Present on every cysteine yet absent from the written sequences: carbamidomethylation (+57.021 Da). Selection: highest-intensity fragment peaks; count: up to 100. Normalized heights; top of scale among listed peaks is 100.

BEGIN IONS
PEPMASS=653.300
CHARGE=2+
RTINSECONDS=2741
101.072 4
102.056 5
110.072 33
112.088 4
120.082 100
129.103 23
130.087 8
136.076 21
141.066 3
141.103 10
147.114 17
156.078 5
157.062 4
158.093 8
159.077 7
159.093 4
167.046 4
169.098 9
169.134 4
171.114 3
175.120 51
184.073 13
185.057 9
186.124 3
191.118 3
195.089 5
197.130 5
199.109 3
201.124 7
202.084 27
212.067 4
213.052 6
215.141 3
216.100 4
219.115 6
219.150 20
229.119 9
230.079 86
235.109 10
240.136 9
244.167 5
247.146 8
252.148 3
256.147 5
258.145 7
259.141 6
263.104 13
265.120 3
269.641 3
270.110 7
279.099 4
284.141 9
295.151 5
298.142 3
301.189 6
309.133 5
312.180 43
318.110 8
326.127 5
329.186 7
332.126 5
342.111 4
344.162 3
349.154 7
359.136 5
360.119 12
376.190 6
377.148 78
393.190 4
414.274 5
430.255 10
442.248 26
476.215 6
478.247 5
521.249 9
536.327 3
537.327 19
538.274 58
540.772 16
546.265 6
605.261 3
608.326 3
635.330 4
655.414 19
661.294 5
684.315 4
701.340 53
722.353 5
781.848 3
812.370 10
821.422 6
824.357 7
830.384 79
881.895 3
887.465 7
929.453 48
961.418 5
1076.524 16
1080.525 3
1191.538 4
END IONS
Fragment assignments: imm(E) (102.06), imm(H) (110.07), imm(R-NH3) (112.09), imm(F) (120.08), imm(Y) (136.08), y1-NH3 (158.09), y1 (175.12), int VE-CO (201.12), a2 (202.08), b2-H2O (212.07), b2-NH3 (213.05), int FV-CO (219.15), int VE (229.12), b2 (230.08), int DF-CO (235.11), int FV (247.15), int DF (263.10), y2-NH3 (295.15), y2 (312.18), a3 (349.15), b3-H2O (359.14), b3-NH3 (360.12), int FVE (376.19), b3 (377.15), b4 (476.22), y4-NH3 (521.25), y4 (538.27), b5 (605.26), y5-NH3 (684.32), y5 (701.34), y6-H2O (812.37), y6 (830.38), y7 (929.45), y8 (1076.52)
Shortlist:
#1 NDFVEYPEHR (99%)
Chemical formula: C58H80N16O19; Calculated mass: 1304.5786 Da; Bond coverage: 7 of 9; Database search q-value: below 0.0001; Protein's organism: Candida albicans

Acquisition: organism=Candida albicans. Experimental condition: material: isolated mitochondria; extract: FASP trypsin digest. Protease used: trypsin. MS/MS on LTQ Orbitrap Elite, fragmentation by HCD.